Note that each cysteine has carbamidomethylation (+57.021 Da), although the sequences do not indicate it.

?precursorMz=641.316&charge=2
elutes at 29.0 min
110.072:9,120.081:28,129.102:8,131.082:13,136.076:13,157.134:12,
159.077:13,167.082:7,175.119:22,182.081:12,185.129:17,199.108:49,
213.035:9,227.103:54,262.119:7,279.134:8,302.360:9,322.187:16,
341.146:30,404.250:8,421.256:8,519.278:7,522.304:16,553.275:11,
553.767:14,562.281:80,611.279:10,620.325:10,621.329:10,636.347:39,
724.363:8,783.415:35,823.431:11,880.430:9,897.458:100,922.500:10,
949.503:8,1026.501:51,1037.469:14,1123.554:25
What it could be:
1. ASPENFNTVFR, probability 0.99
Chemical formula: C57H84N16O18 | Theoretical neutral mass: 1280.6149 Da | Intensity explained: 76% | Bond coverage: 9 of 10 | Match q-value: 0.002 | Measured neutral mass: 1280.617 Da | Stretches of unproven order: A1-S2
Ion assignments:
y1+	175.119
y2+	322.187
y3+	421.256
y4+	522.304
y5+	636.347
y6+	783.415
y7+	897.458
y8+	1026.501
y9+	1123.554
y9++	562.281
b2+	159.077
y7-NH3+	880.430
y9-H2O++	553.275
y9-NH3++	553.767
a2+	131.082
internal PE-CO	199.108
internal PE	227.103
internal NF	262.119
internal PEN	341.146
immonium F	120.081

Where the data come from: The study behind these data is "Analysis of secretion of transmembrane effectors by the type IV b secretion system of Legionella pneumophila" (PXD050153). Species sampled: Legionella pneumophila. For digestion, trypsin was used. Mass spectrometer Q Exactive, fragmentation HCD.